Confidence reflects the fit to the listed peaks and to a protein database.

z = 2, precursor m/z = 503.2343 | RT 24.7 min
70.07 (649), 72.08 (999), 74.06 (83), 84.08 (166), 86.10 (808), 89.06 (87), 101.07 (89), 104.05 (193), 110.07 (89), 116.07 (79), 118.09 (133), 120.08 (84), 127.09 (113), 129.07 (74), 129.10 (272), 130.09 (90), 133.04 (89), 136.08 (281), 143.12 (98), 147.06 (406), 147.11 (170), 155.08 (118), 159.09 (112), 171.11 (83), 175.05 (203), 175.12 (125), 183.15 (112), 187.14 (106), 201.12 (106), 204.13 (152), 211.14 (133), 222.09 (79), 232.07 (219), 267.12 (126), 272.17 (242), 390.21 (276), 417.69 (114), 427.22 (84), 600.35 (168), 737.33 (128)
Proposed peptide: ACGACPLWGK
Confidence: confident
Alternative assignments: none found
PTMs: none; Elemental formula: C44H68N12O11S2; Theoretical neutral mass: 1004.4572 Da; Mass error: -3.1 ppm; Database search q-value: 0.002; Protein match: Complement component C7 (C7, P10643); Precursor neutral mass: 1004.454 Da; Residues the ladder does not order: A1-C2, A4-C5, P6-L7
Labelled peaks:
147.11,y1
204.13,y2
390.21,y3
600.35,y5
175.05,b2
232.07,b3
129.10,y1-H2O
130.09,y1-NH3
147.06,a2
101.07,int GA-CO
129.07,int GA
183.15,int PL-CO
211.14,int PL
70.07,imm(P)
84.08,imm(K-NH3)
86.10,imm(L/I)
159.09,imm(W)

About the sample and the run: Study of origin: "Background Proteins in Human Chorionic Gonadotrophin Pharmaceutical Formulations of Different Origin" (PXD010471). The sample was sourced from Homo sapiens. The study surveys proteins other than human chorionic gonadotrophin in commercial hCG pharmaceutical formulations. Several batches of urine-derived products and one recombinant product were digested and analysed by shotgun proteomics to identify contaminating urinary proteins. The enzyme used for digestion was trypsin. Measured on Q Exactive (HCD).